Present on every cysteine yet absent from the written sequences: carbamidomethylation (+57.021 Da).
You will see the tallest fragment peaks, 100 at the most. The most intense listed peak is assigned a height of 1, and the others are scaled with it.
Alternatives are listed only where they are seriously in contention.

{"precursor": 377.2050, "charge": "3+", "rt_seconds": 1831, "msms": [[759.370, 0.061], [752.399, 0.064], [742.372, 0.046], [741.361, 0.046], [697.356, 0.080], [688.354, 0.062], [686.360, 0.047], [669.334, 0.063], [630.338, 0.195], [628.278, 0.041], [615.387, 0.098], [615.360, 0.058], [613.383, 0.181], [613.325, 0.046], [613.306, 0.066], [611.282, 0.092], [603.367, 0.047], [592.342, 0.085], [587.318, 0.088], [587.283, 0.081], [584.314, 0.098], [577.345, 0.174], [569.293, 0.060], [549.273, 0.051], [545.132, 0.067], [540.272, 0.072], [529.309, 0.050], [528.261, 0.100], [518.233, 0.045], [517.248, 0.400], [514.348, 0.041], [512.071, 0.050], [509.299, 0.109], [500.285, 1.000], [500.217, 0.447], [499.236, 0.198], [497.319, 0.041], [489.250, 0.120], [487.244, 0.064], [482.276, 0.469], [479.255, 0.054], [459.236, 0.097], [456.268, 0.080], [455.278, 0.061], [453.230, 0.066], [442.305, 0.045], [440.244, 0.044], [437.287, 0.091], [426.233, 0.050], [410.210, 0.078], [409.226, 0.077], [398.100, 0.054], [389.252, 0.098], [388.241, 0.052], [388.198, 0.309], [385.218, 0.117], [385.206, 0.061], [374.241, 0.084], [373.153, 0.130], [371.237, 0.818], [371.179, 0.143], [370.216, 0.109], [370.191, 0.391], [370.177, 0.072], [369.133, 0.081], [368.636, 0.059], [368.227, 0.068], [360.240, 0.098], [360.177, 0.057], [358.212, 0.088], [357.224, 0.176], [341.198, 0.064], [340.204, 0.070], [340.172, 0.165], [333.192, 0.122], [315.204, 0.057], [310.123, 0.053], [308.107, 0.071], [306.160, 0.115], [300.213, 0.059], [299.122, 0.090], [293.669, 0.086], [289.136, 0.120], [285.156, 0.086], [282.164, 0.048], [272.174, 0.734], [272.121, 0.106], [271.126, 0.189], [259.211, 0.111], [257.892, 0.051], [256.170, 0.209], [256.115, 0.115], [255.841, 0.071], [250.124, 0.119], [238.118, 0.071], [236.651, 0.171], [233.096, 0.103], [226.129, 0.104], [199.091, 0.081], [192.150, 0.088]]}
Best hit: CKVEIEVPR
Reliability: 0.99
Close rivals: none in contention
Formula: C48H84N14O15S | Monoisotopic mass: 1128.5961 Da | Share of listed intensity explained: 48% | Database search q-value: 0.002 | Residues whose order the peaks leave open: C1-K2, P8-R9
Peak labels: y2 272.174 | y3 371.237 | y4 500.285 | y5 613.383 | b2 289.136 | b3 388.198 | b4 517.248 | b5 630.338 | b6 759.370 | y4-H2O 482.276 | b2-H2O 271.126 | b3-H2O 370.191 | b3-NH3 371.179 | b4-H2O 499.236 | b4-NH3 500.217 | b4-H2O^2 250.124 | b5-NH3 613.306 | b6-H2O 741.361 | a4 489.250

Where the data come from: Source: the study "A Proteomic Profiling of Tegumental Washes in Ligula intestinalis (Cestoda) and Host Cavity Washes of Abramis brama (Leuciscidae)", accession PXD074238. The study characterises the host–parasite interface between Ligula intestinalis plerocercoids and their fish host, the common bream. Proteomes of tegumental washes from the parasite surface and of body cavity washes from infected and uninfected bream were compared, with each sample run in duplicate. Sample details: extract: PBS wash with protease inhibitors. Protease used: trypsin. Mass spectrometer used: timsTOF Pro.